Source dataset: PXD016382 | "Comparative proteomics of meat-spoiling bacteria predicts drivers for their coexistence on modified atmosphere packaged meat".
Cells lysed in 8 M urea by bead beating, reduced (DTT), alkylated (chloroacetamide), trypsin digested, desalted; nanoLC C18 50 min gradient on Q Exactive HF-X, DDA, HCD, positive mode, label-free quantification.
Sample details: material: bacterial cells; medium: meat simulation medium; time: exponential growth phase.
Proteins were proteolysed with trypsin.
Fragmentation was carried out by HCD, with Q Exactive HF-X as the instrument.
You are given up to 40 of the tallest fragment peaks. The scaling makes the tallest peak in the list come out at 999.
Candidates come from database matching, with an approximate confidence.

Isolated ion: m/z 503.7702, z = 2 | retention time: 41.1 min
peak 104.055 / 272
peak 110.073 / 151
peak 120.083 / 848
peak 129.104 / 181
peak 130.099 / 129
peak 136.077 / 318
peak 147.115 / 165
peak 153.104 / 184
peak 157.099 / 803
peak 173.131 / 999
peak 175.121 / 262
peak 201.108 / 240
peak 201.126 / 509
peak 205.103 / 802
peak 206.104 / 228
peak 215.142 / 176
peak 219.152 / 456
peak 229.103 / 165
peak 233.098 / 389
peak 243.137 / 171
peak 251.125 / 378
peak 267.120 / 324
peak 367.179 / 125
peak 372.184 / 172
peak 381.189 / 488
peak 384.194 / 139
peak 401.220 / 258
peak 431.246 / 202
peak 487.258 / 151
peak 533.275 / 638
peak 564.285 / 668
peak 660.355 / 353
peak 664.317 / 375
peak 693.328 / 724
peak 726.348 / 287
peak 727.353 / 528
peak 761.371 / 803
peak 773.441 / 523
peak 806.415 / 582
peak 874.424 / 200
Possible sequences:
1. SLIEYPER (confidence 0.99)
Elemental formula: C45H71N11O15 | Share of listed intensity explained: 29% | Bonds covered: 5 of 7 | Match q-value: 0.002
Fragment annotation: 175.121 is y1, 401.220 is y3, 564.285 is y4, 693.328 is y5, 806.415 is y6, 201.126 is b2, 384.194 is y3-17, 173.131 is a2, 136.077 is imm(Y)